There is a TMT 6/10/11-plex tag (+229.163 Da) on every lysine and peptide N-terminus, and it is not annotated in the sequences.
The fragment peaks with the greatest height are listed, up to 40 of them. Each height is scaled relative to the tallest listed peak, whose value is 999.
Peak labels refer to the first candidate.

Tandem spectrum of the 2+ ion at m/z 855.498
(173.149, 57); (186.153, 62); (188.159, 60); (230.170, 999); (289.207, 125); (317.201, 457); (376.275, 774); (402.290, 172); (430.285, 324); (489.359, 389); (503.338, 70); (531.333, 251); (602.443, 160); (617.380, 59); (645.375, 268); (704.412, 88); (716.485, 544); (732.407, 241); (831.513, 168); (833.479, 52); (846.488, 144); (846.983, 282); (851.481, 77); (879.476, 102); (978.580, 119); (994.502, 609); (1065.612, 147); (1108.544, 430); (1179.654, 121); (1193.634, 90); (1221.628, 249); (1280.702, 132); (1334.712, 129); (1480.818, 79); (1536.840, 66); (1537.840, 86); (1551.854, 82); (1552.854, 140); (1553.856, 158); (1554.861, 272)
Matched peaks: y1 +K at 376.28 | y2 +L at 489.36 | y3 +L at 602.44 | y4 +N at 716.49 | y5 +D at 831.51 | y6 +F at 978.58 | y7 +S at 1065.61 | y8 +N at 1179.65 | y9 +T at 1280.70 | b1 +S at 317.20 | b2 +L at 430.29 | b3 +T at 531.33 | b4 +N at 645.38 | b5 +S at 732.41 | b6 +F at 879.48 | b7 +D at 994.50 | b8 +N at 1108.54 | b9 +L at 1221.63 | b10 +L at 1334.71 | a1 at 289.21 | a2 at 402.29 | a3 at 503.34 | a4 at 617.38 | a5 at 704.41 | a6 at 851.48 | a9 at 1193.63 | p-H2O++ at 846.49 | p-NH3++ at 846.98 | cleaved tag at 230.17
Interpretation: SLTNSFDNLLK (very strong, 99%)
Molecular formula: C71[13C]8H130N16[15N]2O23 | Matched intensity: 87% | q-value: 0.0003 | Neutral mass: 1708.981 Da | Order not fixed by the main ion series: none

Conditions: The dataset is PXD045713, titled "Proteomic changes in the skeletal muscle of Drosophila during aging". Sample: Drosophila melanogaster. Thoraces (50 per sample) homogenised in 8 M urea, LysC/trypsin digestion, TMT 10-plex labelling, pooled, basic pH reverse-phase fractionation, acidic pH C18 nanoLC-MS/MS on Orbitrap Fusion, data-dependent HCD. Sample conditions: run type: fraction series; strain: w1118; material: thorax (skeletal muscle), male; mixed conditions: age 1 week and 8 weeks; fraction: 3. Peptides were produced with trypsin as the protease. The peptide ions were fragmented by HCD; the mass spectrometer was Orbitrap Fusion.